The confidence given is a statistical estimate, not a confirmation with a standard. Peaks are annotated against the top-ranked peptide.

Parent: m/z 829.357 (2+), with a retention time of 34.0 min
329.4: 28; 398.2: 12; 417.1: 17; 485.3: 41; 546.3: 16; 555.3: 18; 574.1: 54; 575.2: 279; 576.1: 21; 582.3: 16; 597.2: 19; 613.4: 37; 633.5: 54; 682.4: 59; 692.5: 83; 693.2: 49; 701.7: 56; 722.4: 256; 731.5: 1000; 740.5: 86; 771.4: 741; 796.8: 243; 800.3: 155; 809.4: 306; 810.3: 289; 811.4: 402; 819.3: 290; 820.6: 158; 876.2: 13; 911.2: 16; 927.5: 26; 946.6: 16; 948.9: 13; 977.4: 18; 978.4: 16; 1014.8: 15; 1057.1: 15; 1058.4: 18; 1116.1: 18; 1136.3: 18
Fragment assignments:
  633.5 y5
  329.4 b1
  977.4 y8-H3PO4
  398.2 b2-H3PO4
  485.3 b3-H3PO4
  613.4 b4-H3PO4
  693.2 b4-H2O
  927.5 b6-H3PO4
  820.6 parent-H2O^2
Suggested sequence: (tmt)-VS(ph)SQS(ph)FSEIER [0.50] or (tmt)-VSS(ph)QS(ph)FSEIER [0.30] or (tmt)-VS(ph)SQSFS(ph)EIER [0.05] or another sequence or form [0.15]
Taxon: Homo sapiens | Observed mass: 1656.699 Da

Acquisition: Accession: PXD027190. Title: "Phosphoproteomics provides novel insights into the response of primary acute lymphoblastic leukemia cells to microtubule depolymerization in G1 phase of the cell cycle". Sample source (organism): Homo sapiens. RIPA lysis, FASP trypsin/LysC digestion, TMT10-plex labelling, TiO2 and Fe-NTA phosphopeptide enrichment, basic pH RP fractionation into 18 super-fractions, nanoLC C18, Orbitrap Fusion Lumos SPS-MS3. Recorded for this sample: strain: ALL-5 primary acute lymphoblastic leukemia cells; material: cells (G1 phase, elutriated); health: acute lymphoblastic leukemia; medium: Iscove's Modified Dulbecco's Medium with supplements; extract: phosphopeptide enriched (TiO2 and Fe-NTA). Proteins were cut into peptides with trypsin. These spectra were measured on Orbitrap Fusion Lumos. Fragments were measured at unit resolution, so match them within 0.5 m/z.